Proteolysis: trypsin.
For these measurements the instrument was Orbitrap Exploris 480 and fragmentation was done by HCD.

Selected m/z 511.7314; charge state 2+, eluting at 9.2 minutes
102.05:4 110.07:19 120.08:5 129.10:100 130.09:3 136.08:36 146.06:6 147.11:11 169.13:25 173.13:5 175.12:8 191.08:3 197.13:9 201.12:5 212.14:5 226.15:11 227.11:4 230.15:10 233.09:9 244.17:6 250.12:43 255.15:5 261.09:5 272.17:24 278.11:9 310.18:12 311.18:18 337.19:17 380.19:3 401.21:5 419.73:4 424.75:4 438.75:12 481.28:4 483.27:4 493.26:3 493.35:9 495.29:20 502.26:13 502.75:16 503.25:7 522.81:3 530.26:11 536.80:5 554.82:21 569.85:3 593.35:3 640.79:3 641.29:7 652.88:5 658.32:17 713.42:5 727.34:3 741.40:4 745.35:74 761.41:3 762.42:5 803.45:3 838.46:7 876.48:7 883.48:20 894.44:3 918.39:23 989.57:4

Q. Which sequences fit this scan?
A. NYSQEEPR, almost certain, 99%

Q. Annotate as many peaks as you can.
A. {"y1+": 175.12, "y2+": 272.17, "y3+": 401.21, "y4+": 530.26, "y5+": 658.32, "y6+": 745.35, "b2+": 278.11, "y2-NH3+": 255.15, "y5-NH3+": 641.29, "y6-H2O+": 727.34, "b2-NH3+": 261.09, "a2+": 250.12, "imm E": 102.05, "imm Y": 136.08}